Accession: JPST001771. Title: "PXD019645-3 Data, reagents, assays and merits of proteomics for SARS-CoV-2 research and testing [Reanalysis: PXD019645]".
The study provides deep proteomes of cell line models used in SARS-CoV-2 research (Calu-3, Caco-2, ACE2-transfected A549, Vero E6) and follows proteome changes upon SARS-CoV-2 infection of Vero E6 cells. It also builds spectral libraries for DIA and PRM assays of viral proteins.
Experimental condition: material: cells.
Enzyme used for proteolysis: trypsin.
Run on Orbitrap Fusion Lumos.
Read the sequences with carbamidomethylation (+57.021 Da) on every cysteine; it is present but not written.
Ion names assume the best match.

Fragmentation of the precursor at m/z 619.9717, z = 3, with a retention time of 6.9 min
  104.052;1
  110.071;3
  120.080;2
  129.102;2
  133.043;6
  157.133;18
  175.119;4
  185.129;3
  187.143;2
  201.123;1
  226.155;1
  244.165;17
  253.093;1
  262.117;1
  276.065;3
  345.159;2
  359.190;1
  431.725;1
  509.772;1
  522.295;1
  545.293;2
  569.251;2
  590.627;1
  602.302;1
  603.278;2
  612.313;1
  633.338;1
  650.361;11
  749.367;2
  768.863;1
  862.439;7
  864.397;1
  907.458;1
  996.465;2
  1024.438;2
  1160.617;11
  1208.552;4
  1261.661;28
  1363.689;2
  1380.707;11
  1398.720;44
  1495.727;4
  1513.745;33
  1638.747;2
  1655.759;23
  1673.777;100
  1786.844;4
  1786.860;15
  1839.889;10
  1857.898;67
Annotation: 1673.78 y14+, 1857.90 parent+, 1398.72 y12+, 1513.75 y13+, 1261.66 y11+, 1655.76 y14-H2O+, 157.13 a2+, 1786.86 y15+, 1380.71 y12-H2O+, 1160.62 y10+, 650.36 y5+, 862.44 y7+, 133.04 C(cam) immonium, 175.12 y1+, 1208.55 b11+, 1495.73 y13-H2O+, 185.13 b2+, 276.07 internal-CD, 110.07 H immonium, 545.29 y9++, 996.47 b9+, 345.16 b3+, 120.08 F immonium, 509.77 y8++, 431.73 y7++, 253.09 internal-DH, 633.34 y5-NH3+, 768.86 b14++, 201.12 internal-LS
Proposed peptide: ALCDHTAARPDQLSFR
Confidence: firm
Modified residues: only the fixed ones
Calculated monoisotopic mass: 1856.8952 Da
Backbone bonds with an ion: 12 of 15
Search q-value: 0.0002
Order not fixed by the main ion series: P10-D11, Q12-S14